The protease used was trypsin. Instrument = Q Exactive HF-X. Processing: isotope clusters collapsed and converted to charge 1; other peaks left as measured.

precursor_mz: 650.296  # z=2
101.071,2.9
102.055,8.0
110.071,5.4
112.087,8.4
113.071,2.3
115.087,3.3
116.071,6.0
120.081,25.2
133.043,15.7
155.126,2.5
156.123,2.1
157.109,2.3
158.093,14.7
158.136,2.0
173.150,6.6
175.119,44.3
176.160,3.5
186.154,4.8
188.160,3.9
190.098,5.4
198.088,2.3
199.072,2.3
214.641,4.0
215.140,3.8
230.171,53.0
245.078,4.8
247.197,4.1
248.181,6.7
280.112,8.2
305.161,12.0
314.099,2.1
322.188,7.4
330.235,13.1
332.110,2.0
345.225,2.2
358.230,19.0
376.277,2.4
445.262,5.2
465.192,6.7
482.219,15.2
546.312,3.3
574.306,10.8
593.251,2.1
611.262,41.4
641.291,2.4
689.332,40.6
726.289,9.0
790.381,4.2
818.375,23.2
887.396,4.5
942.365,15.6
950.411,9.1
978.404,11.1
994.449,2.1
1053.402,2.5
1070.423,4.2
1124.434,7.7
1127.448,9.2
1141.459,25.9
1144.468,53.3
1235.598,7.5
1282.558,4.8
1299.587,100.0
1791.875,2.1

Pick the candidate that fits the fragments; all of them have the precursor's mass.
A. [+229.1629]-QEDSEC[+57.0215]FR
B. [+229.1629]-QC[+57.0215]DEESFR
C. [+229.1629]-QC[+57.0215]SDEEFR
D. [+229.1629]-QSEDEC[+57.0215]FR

Choice D ([+229.1629]-QSEDEC[+57.0215]FR). How many b and y ions match? 9 for A, 5 for B, 5 for C and 12 for D.

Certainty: 99%
Peak identities: 175.119 -> y1+, 322.188 -> y2+, 482.219 -> y3+, 611.262 -> y4+, 726.289 -> y5+, 942.365 -> y7+, 358.230 -> b1+, 445.262 -> b2+, 574.306 -> b3+, 689.332 -> b4+, 818.375 -> b5+, 978.404 -> b6+, 157.109 -> y1-H2O+, 158.093 -> y1-NH3+, 305.161 -> y2-NH3+, 465.192 -> y3-NH3+, 593.251 -> y4-H2O+, 330.235 -> a1+, 546.312 -> a3+, 790.381 -> a5+, 950.411 -> a6+, 641.291 -> parent-H2O++, 1299.587 -> parent+, 245.078 -> internal ED, 314.099 -> internal SED-H2O, 332.110 -> internal SED, 101.071 -> imm(Q), 102.055 -> imm(E), 112.087 -> imm(R-NH3), 120.081 -> imm(F), 133.043 -> imm(C(cam)), 230.171 -> whole tag